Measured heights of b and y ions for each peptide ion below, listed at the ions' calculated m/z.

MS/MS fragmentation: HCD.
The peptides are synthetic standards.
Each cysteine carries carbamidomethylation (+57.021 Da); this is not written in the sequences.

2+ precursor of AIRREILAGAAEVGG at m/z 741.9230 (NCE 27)
(133.061,2) <y2>
(232.129,6) <y3>
(341.230,2) <b3>
(361.172,2) <y4>
(426.774,2) <b7++>
(432.209,1) <y5>
(462.293,5) <b8++>
(490.804,3) <b9++>
(497.331,6) <b4>
(526.322,8) <b10++>
(560.267,2) <y7>
(561.841,10) <b11++>
(626.373,100) <b5>
(631.305,2) <y8>
(649.862,2) <y13++>
(675.896,36) <b13++>
(704.407,13) <b14++>
(739.457,2) <b6>
(852.541,1) <b7>
(1142.616,3) <y12>

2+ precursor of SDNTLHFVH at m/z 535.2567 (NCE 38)
(156.077,100) <y1>
(203.066,28) <b2>
(255.145,26) <y2>
(270.140,5) <y4++>
(317.109,6) <b3>
(326.682,5) <y5++>
(402.214,25) <y3>
(418.157,12) <b4>
(434.227,5) <y7++>
(539.273,30) <y4>
(652.357,14) <y5>
(668.300,11) <b6>
(753.404,7) <y6>
(815.368,10) <b7>
(867.447,5) <y7>
(914.437,6) <b8>

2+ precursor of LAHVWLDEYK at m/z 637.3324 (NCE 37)
(147.113,38) <y1>
(185.128,3) <b2>
(304.171,16) <b5++>
(310.176,46) <y2>
(322.187,100) <b3>
(421.256,18) <b4>
(439.219,12) <y3>
(545.272,16) <y8++>
(554.246,23) <y4>
(580.790,4) <y9++>
(607.335,8) <b5>
(667.330,19) <y5>
(720.419,4) <b6>
(835.446,7) <b7>
(853.409,42) <y6>
(952.477,26) <y7>
(964.489,4) <b8>
(1089.536,4) <y8>

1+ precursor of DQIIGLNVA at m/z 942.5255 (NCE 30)
(244.093,100) <b2>
(303.166,3) <y3>
(357.177,80) <b3>
(416.250,3) <y4>
(470.261,12) <b4>
(527.282,24) <b5>
(586.356,5) <y6>
(640.366,9) <b6>
(754.409,5) <b7>
(853.478,10) <b8>

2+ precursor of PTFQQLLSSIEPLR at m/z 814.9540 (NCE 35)
(175.119,85) <y1>
(199.108,76) <b2>
(288.203,8) <y2>
(346.176,9) <b3>
(385.256,100) <y3>
(474.235,31) <b4>
(514.298,27) <y4>
(602.293,22) <b5>
(714.414,32) <y6>
(801.446,91) <y7>
(914.531,99) <y8>
(1027.615,62) <y9>
(1155.673,33) <y10>
(1283.732,15) <y11>

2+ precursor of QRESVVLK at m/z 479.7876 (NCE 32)
(147.113,95) <y1>
(260.197,40) <y2>
(300.659,3) <b5++>
(350.193,3) <b6++>
(359.265,8) <y3>
(501.242,5) <b4>
(600.310,56) <b5>
(699.378,100) <b6>
(812.462,44) <b7>

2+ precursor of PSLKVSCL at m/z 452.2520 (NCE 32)
(132.102,33) <y1>
(185.092,40) <b2>
(292.133,39) <y2>
(298.176,13) <b3>
(379.165,9) <y3>
(386.705,18) <b7++>
(426.271,13) <b4>
(525.340,14) <b5>
(606.328,57) <y5>
(612.372,17) <b6>
(719.412,39) <y6>
(772.402,20) <b7>
(806.444,100) <y7>

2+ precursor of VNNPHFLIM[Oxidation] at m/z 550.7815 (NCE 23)
(166.053,100) <y1>
(214.119,25) <b2>
(279.137,32) <y2>
(328.162,11) <b3>
(392.221,3) <y3>
(411.716,1) <b7++>
(444.226,2) <y7++>
(468.259,3) <b8++>
(501.247,9) <y8++>
(539.290,5) <y4>
(562.273,4) <b5>
(676.349,9) <y5>
(709.342,5) <b6>
(773.401,31) <y6>
(822.426,31) <b7>
(887.444,32) <y7>
(935.510,84) <b8>
(1001.487,12) <y8>

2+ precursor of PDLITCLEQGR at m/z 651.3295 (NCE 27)
(175.119,2) <y1>
(213.087,37) <b2>
(232.140,5) <y2>
(326.171,60) <b3>
(360.199,7) <y3>
(432.206,2) <y7++>
(439.255,17) <b4>
(489.242,10) <y4>
(540.303,5) <b5>
(545.290,2) <y9++>
(602.326,9) <y5>
(700.333,2) <b6>
(762.356,28) <y6>
(813.417,2) <b7>
(863.404,100) <y7>
(942.460,2) <b8>
(976.488,33) <y8>
(1070.519,1) <b9>
(1089.572,20) <y9>
(1204.599,14) <y10>

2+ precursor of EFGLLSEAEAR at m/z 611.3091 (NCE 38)
(175.119,20) <y1>
(246.156,40) <y2>
(277.118,9) <b2>
(334.140,21) <b3>
(375.199,5) <y3>
(446.236,28) <y4>
(447.224,4) <b4>
(575.278,19) <y5>
(662.310,100) <y6>
(775.394,81) <y7>
(776.383,13) <b7>
(888.479,9) <y8>
(945.500,44) <y9>

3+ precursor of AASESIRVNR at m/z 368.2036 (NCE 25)
(143.081,8) <b2>
(175.119,2) <y1>
(372.727,9) <y6++>
(437.249,7) <y7++>
(480.765,100) <y8++>
(516.283,39) <y9++>

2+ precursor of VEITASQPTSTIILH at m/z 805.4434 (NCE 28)
(156.077,18) <y1>
(229.118,70) <b2>
(269.161,11) <y2>
(342.202,18) <b3>
(382.245,13) <y3>
(441.258,4) <y8++>
(443.250,15) <b4>
(495.329,3) <y4>
(514.287,12) <b5>
(584.322,2) <y11++>
(596.377,3) <y5>
(601.319,4) <b6>
(634.846,2) <y12++>
(683.409,5) <y6>
(691.388,5) <y13++>
(729.378,9) <b7>
(784.456,4) <y7>
(881.509,100) <y8>
(1009.568,8) <y9>
(1096.600,40) <y10>
(1167.637,20) <y11>
(1268.684,23) <y12>
(1381.769,6) <y13>

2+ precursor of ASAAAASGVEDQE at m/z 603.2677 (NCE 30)
(148.060,100) <y1>
(159.076,17) <b2>
(230.114,45) <b3>
(276.119,29) <y2>
(301.151,60) <b4>
(372.188,67) <b5>
(391.146,24) <y3>
(443.225,45) <b6>
(520.189,15) <y4>
(530.257,27) <b7>
(587.278,17) <b8>
(686.347,34) <b9>
(763.310,33) <y7>
(815.389,15) <b10>
(834.348,20) <y8>
(905.385,14) <y9>